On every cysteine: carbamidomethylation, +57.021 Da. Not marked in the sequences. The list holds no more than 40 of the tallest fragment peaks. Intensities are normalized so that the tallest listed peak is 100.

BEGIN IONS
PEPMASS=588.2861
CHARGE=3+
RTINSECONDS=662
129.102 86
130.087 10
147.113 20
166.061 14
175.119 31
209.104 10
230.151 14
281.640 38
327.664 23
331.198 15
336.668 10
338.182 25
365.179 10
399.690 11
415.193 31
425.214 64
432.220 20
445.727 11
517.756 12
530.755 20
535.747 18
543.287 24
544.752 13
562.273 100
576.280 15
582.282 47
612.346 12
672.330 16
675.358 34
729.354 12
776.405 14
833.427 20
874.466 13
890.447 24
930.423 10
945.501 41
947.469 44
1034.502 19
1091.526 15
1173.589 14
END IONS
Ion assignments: 175.119 y1 +R; 338.182 y2 +Y; 425.214 y3 +S; 562.273 y4 +H; 281.640 y4++; 675.358 y5 +L; 776.405 y6 +T; 833.427 y7 +G; 890.447 y8 +G; 445.727 y8++; 947.469 y9 +G; 1034.502 y10 +S; 517.756 y10++; 1091.526 y11 +G; 415.193 b3 +REE; 543.287 b4 +K; 672.330 b5 +E; 336.668 b5++; 729.354 b6 +G; 365.179 b6++; 930.423 b9 +SGG; 544.752 b11++ +GT; 327.664 b5-H2O++; 399.690 b7-H2O++; 535.747 b11-H2O++; 582.282 precursor-H2O+++
Ranking: {"REEKEGSGGGTLHSYR": "99%"}
Elemental formula: C72H115N25O27
Theoretical neutral mass: 1761.8394 Da
Error: -1.7 ppm
From protein: Signal-induced proliferation-associated protein 1 (SIPA1, Q96FS4)
Protein's organism: Homo sapiens
Neutral mass: 1761.836 Da

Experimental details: Biological source: Homo sapiens. Experimental condition: clinical group: histologically normal; time: adult; material: natural killer cells; extract: basic reversed-phase peptide fractionation; method: basic reversed-phase fractionation, LTQ Orbitrap Elite; fraction: 01. The protease used was trypsin. The technique used to fragment the peptides was HCD.